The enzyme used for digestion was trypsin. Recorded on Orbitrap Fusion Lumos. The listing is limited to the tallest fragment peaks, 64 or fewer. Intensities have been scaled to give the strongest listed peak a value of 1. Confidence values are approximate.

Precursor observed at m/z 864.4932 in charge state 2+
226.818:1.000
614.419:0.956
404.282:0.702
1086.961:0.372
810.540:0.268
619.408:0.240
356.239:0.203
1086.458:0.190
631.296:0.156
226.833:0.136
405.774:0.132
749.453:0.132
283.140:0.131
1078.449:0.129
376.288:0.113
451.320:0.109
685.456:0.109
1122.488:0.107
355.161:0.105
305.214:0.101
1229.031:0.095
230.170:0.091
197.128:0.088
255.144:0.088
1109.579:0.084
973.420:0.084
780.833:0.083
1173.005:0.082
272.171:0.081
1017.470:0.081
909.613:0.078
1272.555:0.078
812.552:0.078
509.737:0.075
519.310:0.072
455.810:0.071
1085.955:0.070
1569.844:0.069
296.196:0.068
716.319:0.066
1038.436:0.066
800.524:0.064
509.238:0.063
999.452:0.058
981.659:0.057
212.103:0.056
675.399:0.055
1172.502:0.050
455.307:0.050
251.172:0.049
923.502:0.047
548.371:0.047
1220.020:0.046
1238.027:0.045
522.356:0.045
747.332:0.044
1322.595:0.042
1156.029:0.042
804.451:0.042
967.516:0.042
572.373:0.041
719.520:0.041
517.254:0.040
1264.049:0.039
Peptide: [TMTpro]-VDGVFTADPAK[TMTpro], probability 0.99
Calculated monoisotopic mass: 1726.9751 Da; Intensity explained: 19%; Neutral mass: 1726.972 Da; Residues whose order the peaks leave open: G3-V4, F5-D8
Peak labels:
226.818:1.000 n/a
614.419:0.956 n/a
404.282:0.702 b1
1086.961:0.372 n/a
810.540:0.268 n/a
619.408:0.240 y3
356.239:0.203 n/a
1086.458:0.190 n/a
631.296:0.156 n/a
226.833:0.136 n/a
405.774:0.132 n/a
749.453:0.132 n/a
283.140:0.131 n/a
1078.449:0.129 n/a
376.288:0.113 a1
451.320:0.109 y1
685.456:0.109 n/a
1122.488:0.107 n/a
355.161:0.105 n/a
305.214:0.101 intact tag
1229.031:0.095 n/a
230.170:0.091 n/a
197.128:0.088 n/a
255.144:0.088 n/a
1109.579:0.084 b8
973.420:0.084 n/a
780.833:0.083 n/a
1173.005:0.082 n/a
272.171:0.081 n/a
1017.470:0.081 n/a
909.613:0.078 n/a
1272.555:0.078 n/a
812.552:0.078 n/a
509.737:0.075 n/a
519.310:0.072 b2
455.810:0.071 n/a
1085.955:0.070 n/a
1569.844:0.069 n/a
296.196:0.068 n/a
716.319:0.066 n/a
1038.436:0.066 n/a
800.524:0.064 n/a
509.238:0.063 n/a
999.452:0.058 n/a
981.659:0.057 n/a
212.103:0.056 n/a
675.399:0.055 b4
1172.502:0.050 n/a
455.307:0.050 n/a
251.172:0.049 n/a
923.502:0.047 n/a
548.371:0.047 n/a
1220.020:0.046 n/a
1238.027:0.045 n/a
522.356:0.045 y2
747.332:0.044 n/a
1322.595:0.042 n/a
1156.029:0.042 n/a
804.451:0.042 b5-H2O
967.516:0.042 n/a
572.373:0.041 n/a
719.520:0.041 n/a
517.254:0.040 n/a
1264.049:0.039 n/a